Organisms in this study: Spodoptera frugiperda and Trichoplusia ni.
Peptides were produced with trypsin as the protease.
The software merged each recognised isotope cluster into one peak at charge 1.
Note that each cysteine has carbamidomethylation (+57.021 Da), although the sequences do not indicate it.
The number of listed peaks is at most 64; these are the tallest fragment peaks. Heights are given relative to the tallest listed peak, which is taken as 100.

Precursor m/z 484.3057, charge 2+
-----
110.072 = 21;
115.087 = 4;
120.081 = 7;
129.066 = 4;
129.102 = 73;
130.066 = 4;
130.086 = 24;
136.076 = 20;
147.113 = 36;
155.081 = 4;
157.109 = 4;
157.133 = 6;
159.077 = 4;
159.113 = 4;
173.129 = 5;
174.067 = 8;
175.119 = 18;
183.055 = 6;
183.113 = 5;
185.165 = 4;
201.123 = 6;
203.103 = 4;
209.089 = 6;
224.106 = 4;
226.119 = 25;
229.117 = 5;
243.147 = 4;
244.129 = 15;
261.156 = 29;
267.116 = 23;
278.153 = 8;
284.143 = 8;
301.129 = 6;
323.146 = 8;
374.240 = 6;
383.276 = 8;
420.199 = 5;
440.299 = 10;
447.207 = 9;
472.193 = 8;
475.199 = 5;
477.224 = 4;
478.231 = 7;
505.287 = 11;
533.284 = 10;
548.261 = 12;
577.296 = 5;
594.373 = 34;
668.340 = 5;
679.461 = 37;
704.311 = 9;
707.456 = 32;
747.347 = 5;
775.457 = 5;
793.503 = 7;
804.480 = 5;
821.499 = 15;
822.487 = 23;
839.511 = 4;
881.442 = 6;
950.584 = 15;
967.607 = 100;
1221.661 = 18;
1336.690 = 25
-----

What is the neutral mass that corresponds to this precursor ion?
966.597 Da, found by subtracting 1.00728 from the m/z and multiplying the difference by 2.

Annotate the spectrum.
y1 +K 147.113
y2 +N 261.156
y3 +L 374.240
b3 +RLL 383.276
b4 +G 440.299
b6 +PG 594.373
b7 +L 707.456
b8 +N 821.499
y1-H2O 129.102
y1-NH3 130.086
y2-H2O 243.147
y2-NH3 244.129
b8-NH3 804.480
a7 679.461
a8 793.503
p 967.607

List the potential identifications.
RLLGPGLNK (99%)